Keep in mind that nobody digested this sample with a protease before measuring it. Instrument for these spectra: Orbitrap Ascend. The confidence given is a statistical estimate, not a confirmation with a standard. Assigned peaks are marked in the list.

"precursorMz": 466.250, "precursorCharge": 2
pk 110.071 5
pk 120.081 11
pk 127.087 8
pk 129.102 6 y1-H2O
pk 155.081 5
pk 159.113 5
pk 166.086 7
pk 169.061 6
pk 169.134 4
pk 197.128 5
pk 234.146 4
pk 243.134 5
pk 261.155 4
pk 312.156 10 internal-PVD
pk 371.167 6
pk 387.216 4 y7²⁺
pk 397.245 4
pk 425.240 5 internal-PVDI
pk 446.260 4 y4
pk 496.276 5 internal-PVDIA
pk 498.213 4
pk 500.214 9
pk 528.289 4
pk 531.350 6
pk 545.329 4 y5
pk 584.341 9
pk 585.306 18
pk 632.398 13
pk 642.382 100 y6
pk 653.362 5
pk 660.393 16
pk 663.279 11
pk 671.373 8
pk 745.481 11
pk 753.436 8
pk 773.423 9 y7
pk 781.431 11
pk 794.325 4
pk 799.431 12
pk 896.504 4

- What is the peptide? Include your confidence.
  #1 ASMPVDIAK	0.99

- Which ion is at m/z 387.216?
  The identity of the m/z 387.216 peak is y7²⁺: the last 7 residues (MPVDIAK), charge 2+.

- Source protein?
  Mitochondrial 2-oxoglutarate/malate carrier protein (SLC25A11, Q02978), residues 236 to 244.

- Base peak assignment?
  What appears at m/z 642.382 is y6, namely the last 6 residues (PVDIAK), charge 1+.

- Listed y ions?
  y4, y5, y6 and y7.